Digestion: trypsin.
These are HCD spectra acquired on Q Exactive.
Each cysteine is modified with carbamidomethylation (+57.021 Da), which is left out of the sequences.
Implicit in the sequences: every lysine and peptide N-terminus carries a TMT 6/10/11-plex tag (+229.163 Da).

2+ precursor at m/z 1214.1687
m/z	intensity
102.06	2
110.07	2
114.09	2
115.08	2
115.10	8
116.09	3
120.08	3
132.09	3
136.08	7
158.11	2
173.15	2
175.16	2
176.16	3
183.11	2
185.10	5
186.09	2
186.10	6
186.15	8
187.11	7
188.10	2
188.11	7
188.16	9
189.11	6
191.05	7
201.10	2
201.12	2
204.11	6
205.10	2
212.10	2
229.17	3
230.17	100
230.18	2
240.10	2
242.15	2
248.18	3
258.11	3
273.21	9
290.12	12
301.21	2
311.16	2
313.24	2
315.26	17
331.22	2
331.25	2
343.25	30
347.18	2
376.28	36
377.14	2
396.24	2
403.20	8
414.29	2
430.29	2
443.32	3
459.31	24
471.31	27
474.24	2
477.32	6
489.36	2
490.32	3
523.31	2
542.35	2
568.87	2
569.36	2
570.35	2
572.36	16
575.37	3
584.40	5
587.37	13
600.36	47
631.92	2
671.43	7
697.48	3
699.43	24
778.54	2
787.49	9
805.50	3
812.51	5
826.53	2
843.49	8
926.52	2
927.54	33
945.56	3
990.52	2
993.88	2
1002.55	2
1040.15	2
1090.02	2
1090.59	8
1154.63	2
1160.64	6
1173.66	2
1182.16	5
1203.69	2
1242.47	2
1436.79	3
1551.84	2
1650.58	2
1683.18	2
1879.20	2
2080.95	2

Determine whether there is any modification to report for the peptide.
Yes, namely oxidation on M16.

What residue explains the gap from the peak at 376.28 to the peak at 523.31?
The step is 147.03; methionine (M) with oxidation has residue mass 147.04 and matches it.

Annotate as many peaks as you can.
y1 +K = 376.28, y2 +M(+15.99) = 523.31, b1 +L = 343.25, b2 +Q = 471.31, b3 +E = 600.36, b4 +V = 699.43, b5 +L = 812.51, b6 +D = 927.54, b7 +Y = 1090.59, b8 +L = 1203.69, y2-CH4SO = 459.31, y3-CH4SO = 587.37, y5-CH4SO = 787.49, y7-CH4SO = 945.56, y9-CH4SO = 1160.64, y11-CH4SO = 1436.79, a1 = 315.26, a2 = 443.32, a3 = 572.36, a4 = 671.43, p-CH4SO++ = 1182.16, imm Y = 136.08, whole tag = 230.17

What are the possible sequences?
LQEVLDYLTNSASLQM(+15.99)K (almost certain, 99%)

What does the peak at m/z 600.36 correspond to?
Peak m/z 600.36 -> b3: the first 3 residues (LQE), charge 1+.

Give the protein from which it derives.
NEDD8-activating enzyme E1 catalytic subunit (Uba3, Q8C878), residues 382 to 398.

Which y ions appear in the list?
y1 and y2.

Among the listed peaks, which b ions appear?
b1, b2, b3, b4, b5, b6, b7 and b8.